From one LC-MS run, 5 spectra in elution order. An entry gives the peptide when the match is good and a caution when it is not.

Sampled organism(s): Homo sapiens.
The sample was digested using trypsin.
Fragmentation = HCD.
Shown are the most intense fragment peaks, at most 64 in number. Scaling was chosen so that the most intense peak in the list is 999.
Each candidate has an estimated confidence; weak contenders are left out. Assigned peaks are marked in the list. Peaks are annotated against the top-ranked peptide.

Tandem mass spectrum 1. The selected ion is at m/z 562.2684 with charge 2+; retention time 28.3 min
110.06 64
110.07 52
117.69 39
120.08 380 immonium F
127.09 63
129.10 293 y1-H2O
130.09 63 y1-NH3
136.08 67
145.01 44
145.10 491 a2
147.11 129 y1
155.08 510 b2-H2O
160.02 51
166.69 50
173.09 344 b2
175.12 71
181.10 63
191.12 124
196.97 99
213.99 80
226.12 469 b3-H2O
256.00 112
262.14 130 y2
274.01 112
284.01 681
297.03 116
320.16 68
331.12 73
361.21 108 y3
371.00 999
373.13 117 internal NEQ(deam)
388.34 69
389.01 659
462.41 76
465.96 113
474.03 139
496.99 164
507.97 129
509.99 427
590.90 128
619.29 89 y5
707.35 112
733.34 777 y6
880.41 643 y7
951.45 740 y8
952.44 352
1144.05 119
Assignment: ATAFNEQ(deam)VDK (75%); ATAFN(deam)EQVDK (25%)
Localization is not certain.
Observed mass: 1122.522 Da

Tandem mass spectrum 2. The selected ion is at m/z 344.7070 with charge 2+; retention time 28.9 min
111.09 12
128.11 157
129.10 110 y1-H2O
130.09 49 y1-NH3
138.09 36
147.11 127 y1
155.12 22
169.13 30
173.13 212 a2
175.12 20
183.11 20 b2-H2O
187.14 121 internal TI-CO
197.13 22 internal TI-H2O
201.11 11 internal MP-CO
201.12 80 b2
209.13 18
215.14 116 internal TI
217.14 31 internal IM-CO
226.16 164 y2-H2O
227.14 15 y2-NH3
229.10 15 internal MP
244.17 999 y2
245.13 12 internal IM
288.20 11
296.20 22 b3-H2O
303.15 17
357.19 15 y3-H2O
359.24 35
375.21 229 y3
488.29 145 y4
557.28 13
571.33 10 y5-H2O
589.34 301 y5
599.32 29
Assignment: VTIMPK (99%)
PTMs: none
Calculated monoisotopic mass: 687.3989 Da
Matched intensity: 88%
Bond coverage: 5 of 5
Observed mass: 687.399 Da

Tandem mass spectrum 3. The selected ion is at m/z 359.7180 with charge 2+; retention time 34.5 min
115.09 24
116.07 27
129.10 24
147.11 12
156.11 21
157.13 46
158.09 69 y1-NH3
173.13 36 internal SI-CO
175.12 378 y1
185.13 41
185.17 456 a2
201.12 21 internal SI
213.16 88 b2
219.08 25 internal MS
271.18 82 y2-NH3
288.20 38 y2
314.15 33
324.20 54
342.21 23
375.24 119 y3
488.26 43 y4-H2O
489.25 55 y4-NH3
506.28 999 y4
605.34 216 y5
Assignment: LVMSIR (99%)
PTMs: none
Calculated monoisotopic mass: 717.4207 Da
Matched intensity: 90%
Bond coverage: 5 of 5
Observed mass: 717.421 Da

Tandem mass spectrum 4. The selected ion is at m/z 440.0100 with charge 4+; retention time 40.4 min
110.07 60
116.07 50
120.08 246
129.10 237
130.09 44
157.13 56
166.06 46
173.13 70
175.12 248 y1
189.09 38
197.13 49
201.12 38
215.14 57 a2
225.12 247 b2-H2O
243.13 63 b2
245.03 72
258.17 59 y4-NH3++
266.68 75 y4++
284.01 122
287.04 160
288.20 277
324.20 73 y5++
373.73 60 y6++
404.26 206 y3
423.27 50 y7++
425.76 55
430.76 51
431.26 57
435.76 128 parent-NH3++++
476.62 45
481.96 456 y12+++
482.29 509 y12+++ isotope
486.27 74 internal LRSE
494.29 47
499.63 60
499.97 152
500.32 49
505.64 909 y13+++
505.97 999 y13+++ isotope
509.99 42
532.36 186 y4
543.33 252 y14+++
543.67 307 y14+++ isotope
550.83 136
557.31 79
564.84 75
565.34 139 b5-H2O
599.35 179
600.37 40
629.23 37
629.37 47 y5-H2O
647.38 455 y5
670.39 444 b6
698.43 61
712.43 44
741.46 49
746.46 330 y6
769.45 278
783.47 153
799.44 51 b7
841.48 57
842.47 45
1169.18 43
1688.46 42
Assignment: (ac)-SLALRSELVVDKTKR (90%)
PTMs: acetylation on the N-terminus
Calculated monoisotopic mass: 1756.0207 Da
Matched intensity: 65%
Bond coverage: 11 of 14
Observed mass: 1756.011 Da

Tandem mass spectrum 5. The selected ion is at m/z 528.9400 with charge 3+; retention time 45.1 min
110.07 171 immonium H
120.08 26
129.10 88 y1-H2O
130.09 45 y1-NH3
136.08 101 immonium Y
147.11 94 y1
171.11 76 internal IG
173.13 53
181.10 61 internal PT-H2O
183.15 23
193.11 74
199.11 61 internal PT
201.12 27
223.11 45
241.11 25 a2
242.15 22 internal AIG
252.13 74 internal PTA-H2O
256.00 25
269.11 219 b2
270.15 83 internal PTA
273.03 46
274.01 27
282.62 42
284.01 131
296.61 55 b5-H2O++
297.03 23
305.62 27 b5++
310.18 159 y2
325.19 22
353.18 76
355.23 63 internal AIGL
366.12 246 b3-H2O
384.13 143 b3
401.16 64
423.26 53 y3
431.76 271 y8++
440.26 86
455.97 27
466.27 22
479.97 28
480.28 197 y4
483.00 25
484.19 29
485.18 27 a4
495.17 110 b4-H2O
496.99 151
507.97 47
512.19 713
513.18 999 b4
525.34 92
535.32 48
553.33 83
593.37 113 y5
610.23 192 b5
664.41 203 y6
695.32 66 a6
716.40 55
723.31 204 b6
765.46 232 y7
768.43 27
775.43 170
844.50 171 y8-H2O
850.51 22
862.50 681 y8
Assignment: HMDQ(deam)PLPTAIGLYK (99%)
PTMs: deamidation on Q4
Calculated monoisotopic mass: 1583.8018 Da
Matched intensity: 70%
Bond coverage: 12 of 13
Observed mass: 1583.798 Da